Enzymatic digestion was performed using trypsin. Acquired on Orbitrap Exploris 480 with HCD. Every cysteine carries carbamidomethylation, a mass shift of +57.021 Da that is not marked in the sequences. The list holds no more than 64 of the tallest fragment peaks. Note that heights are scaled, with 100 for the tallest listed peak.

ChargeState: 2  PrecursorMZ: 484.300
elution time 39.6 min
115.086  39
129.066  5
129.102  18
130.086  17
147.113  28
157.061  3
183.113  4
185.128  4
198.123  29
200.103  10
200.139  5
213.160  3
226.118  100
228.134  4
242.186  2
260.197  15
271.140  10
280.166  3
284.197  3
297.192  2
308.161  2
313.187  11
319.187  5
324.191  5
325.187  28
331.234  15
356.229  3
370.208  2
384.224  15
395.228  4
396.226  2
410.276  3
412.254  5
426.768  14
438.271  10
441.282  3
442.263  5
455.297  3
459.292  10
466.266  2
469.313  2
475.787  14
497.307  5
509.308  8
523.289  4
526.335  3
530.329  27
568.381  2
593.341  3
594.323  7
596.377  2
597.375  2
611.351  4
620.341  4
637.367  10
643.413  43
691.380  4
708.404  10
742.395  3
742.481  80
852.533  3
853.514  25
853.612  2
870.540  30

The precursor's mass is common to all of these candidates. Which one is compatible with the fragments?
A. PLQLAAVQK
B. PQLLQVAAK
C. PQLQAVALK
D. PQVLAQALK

(D)
Matched b and y ion counts: 2 for A, 4 for B, 8 for C and 14 for D.

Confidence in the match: confident
Annotated peaks: 147.113 -> y1+, 260.197 -> y2+, 331.234 -> y3+, 459.292 -> y4+, 530.329 -> y5+, 643.413 -> y6+, 742.481 -> y7+, 870.540 -> y8+, 226.118 -> b2+, 325.187 -> b3+, 438.271 -> b4+, 509.308 -> b5+, 637.367 -> b6+, 708.404 -> b7+, 129.102 -> y1-H2O+, 130.086 -> y1-NH3+, 242.186 -> y2-H2O+, 441.282 -> y4-H2O+, 442.263 -> y4-NH3+, 853.514 -> y8-NH3+, 308.161 -> b3-NH3+, 620.341 -> b6-NH3+, 691.380 -> b7-NH3+, 198.123 -> a2+, 297.192 -> a3+, 410.276 -> a4+, 475.787 -> precursor-NH3++, 185.128 -> int LA, 200.103 -> int AQ, 200.139 -> int QV-CO, 213.160 -> int VL, 228.134 -> int QV, 271.140 -> int AQA, 284.197 -> int VLA, 313.187 -> int LAQ, 384.224 -> int LAQA, 412.254 -> int QVLA